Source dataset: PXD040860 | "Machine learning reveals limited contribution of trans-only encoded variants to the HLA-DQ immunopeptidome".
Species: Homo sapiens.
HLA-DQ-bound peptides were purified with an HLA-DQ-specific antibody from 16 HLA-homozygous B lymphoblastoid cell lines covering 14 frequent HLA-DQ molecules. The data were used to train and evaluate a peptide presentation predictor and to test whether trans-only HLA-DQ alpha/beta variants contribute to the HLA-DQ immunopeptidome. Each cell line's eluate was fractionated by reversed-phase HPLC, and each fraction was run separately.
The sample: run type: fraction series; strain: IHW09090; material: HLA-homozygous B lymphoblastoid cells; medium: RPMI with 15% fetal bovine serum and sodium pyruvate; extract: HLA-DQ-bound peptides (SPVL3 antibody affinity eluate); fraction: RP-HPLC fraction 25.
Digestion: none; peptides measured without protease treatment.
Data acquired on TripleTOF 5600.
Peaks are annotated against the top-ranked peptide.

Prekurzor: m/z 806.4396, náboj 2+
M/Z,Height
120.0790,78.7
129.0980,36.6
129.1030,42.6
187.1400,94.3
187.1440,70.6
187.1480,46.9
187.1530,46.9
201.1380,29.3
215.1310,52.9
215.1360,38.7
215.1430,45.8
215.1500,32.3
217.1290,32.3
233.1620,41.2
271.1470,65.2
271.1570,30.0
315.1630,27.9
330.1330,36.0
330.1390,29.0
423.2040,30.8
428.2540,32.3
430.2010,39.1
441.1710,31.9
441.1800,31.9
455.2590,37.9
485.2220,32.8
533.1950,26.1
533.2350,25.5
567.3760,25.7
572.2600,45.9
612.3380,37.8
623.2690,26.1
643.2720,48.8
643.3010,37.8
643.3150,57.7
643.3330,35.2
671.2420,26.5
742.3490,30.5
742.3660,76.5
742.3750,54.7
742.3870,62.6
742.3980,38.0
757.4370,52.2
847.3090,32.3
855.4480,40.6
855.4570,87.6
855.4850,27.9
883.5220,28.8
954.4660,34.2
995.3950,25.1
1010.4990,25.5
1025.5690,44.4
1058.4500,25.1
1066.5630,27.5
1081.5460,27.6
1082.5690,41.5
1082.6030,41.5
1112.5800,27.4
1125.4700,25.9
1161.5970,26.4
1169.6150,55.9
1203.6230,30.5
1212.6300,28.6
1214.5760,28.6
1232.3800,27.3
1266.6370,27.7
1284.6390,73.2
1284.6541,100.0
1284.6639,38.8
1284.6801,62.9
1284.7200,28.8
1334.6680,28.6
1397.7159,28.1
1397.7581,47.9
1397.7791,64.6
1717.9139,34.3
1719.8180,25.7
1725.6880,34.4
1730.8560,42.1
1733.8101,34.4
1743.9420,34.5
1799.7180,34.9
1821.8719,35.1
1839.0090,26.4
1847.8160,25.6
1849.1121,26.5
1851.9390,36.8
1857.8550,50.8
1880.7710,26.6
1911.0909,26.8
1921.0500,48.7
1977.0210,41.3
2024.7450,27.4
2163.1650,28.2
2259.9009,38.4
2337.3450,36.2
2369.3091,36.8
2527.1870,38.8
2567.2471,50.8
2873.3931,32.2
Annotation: [(330.1390, "y3"), (572.2600, "y5"), (643.3010, "y6"), (742.3750, "y7"), (855.4570, "y8"), (1025.5690, "y10"), (1082.5690, "y11"), (1169.6150, "y12"), (1284.6390, "y13"), (1397.7159, "y14"), (215.1360, "b2"), (441.1710, "y4-H2O"), (1266.6370, "y13-H2O"), (187.1440, "a2")]
Call: TILDSGGIIVAIEHSS - 99%
Modified residues: none
Mass error: +8.1 ppm
Share of listed intensity explained: 17%
Protein match: Sortilin (SORT1, Q99523)
Position in protein: 526-541
Order not shown by the fragments: T1-I2, G7-I8, I12-E13, H14-S16